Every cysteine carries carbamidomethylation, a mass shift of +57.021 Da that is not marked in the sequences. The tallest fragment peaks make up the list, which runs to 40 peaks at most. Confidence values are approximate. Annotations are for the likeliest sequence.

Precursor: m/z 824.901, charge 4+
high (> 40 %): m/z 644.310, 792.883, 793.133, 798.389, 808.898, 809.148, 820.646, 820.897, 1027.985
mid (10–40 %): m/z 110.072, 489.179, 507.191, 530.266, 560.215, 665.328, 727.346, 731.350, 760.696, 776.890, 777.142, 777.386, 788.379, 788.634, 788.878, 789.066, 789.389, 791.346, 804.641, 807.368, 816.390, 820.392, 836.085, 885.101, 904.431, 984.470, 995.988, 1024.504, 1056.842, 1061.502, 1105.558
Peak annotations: Imm-H (110.072) | y6 (530.266) | y8 (644.310) | b13^2 (665.328) | y9-64 (727.346) | y22^3 (731.350) | b22^3 (760.696) | y9 (791.346) | b16-18^2 (792.883) | b23^3 (798.389) | precursor-64^4 (808.898) | precursor-64^4 isotope (809.148) | precursor-18^4 (820.392) | precursor-17^4 (820.646) | precursor-17^4 isotope (820.897) | b24^3 (836.085) | b25^3 (885.101) | y10 (904.431) | y20^2 (984.470) | y21-64^2 (995.988) | y30^3 (1024.504) | y21^2 (1027.985) | y31^3 (1056.842) | b20^2 (1061.502) | b11 (1105.558)
Match: GAPPAREPELSHSGSERPEHTGLLM[Oxidation]GGPSGGGR (confidence 0.90)
Mods: oxidation on M25 | Theoretical neutral mass: 3295.5752 Da | Explained intensity: 67% | Bond coverage: 11 of 32 | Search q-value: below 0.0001 | Protein match: Basal cell adhesion molecule (Bcam, Q9R069) | Residues: 580-612 | Organism: Mus musculus | Measured neutral mass: 3295.575 Da | Stretches of unproven order: G1-A2, P4-S11, G14-H20, T21-G22, P28-R33

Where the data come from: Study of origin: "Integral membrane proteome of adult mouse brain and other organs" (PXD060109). Sample from Mus musculus. Sample conditions: genotype: wild type; material: lung; extract: integral membrane fraction (carbonate-extracted); time: adult. Proteolysis: trypsin.